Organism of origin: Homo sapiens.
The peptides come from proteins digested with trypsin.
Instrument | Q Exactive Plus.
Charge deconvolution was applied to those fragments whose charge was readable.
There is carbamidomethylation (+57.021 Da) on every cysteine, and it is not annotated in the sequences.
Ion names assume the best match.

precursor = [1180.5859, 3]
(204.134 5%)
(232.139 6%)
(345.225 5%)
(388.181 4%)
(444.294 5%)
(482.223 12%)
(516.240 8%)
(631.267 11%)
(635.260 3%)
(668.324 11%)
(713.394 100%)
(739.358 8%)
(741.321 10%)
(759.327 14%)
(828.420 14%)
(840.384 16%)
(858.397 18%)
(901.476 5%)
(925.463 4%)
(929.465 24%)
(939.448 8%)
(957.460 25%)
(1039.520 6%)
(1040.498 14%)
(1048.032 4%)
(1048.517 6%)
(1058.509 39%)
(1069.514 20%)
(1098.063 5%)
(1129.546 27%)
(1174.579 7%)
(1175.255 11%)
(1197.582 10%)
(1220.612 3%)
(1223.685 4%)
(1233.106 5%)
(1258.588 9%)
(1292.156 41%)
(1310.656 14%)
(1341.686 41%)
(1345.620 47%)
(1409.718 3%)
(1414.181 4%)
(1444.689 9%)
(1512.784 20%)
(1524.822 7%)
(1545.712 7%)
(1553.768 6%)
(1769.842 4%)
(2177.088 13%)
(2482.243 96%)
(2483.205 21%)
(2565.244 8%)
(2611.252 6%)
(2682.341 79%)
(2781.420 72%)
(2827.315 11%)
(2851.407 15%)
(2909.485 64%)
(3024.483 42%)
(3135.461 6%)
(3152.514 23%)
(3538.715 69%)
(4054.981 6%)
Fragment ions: 232.139 [y2] | 345.225 [y3] | 444.294 [y4] | 713.394 [y7] | 828.420 [y8] | 929.465 [y9] | 1129.546 [y11] | 1258.588 [y12] | 1345.620 [y13] | 1444.689 [y14] | 1292.156 [y25^2+] | 2682.341 [y26] | 1341.686 [y26^2+] | 2781.420 [y27] | 2909.485 [y29] | 3024.483 [y30] | 388.181 [b5] | 516.240 [b6] | 631.267 [b7] | 759.327 [b9] | 858.397 [b10] | 957.460 [b11] | 1058.509 [b12] | 1048.517 [b22^2+] | 1098.063 [b23^2+] | 2482.243 [b26] | 2611.252 [b27] | 2827.315 [b29] | 1414.181 [b29^2+] | 2565.244 [y25-H2O] | 741.321 [b9-H2O] | 840.384 [b10-H2O] | 939.448 [b11-H2O] | 1040.498 [b12-H2O] | 1039.520 [b22-H2O^2+] | 2177.088 [b23-H2O] | 1197.582 [b25-NH3^2+] | 1233.106 [b26-NH3^2+] | 1174.579 [parent-H2O^3+]
Putative IDs:
#1 ATGSAQDGAVVTPSRPLGDTLTVSEAETDPGDVLGR - confident
Modified residues: none; Elemental formula: C147H243N43O58; Precursor error: -0.8 ppm; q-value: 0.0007; Protein: Rho guanine nucleotide exchange factor 12 (ARHGEF12, Q9NZN5); Organism: Homo sapiens; Precursor neutral mass: 3538.736 Da